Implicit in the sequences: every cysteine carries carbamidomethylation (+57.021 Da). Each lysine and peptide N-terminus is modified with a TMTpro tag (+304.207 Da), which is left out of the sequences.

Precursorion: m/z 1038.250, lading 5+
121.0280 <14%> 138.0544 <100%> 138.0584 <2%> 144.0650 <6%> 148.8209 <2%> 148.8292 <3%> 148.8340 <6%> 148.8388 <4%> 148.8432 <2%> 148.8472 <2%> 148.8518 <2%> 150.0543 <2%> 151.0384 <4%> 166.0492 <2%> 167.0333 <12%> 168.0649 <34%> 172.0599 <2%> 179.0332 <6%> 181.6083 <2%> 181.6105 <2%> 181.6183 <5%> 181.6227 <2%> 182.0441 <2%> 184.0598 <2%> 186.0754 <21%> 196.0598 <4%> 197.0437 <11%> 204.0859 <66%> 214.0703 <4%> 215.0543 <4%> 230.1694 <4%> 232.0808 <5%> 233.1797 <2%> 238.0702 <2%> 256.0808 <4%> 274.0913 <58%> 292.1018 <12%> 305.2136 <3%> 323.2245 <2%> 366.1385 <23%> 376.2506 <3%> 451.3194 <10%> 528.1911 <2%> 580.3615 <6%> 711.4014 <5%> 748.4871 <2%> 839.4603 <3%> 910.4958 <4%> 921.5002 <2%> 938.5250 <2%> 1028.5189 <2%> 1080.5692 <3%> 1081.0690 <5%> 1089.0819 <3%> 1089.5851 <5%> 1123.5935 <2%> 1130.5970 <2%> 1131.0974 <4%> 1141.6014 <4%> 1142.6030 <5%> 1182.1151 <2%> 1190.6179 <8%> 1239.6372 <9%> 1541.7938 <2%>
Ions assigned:
* 451.32 = y1
* 580.36 = y2
* 711.40 = y3
* 839.46 = y4
* 910.50 = y5
* 1239.64 = y8
* 376.25 = b1
* 938.53 = b6
* 921.50 = b6-NH3
* 138.05 = HexNAc fragment
* 144.07 = HexNAc fragment
* 168.06 = HexNAc-2H2O
* 186.08 = HexNAc-H2O
* 204.09 = HexNAc
* 366.14 = HexHexNAc
* 528.19 = Hex2HexNAc
* 1089.08 = Y0 2+
* 1190.62 = Y1 2+
* 305.21 = tag ion
* 1089.59 = Y0 2+ isotope
Candidate peptides:
1. AFNSTLPTMAQMEK carrying about 3010 Da of N-glycan of unsettled composition, probability 90%
Neutral mass: 5186.214 Da

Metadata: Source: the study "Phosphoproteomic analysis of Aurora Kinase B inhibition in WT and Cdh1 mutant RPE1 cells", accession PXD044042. Source organism: Homo sapiens. The sample: strain: RPE1; material: cells; tmt mix: wild type and Cdh1 mutant, barasertib and untreated. Digestion enzyme: trypsin. The spectra come from Orbitrap Eclipse, and fragmentation was by HCD.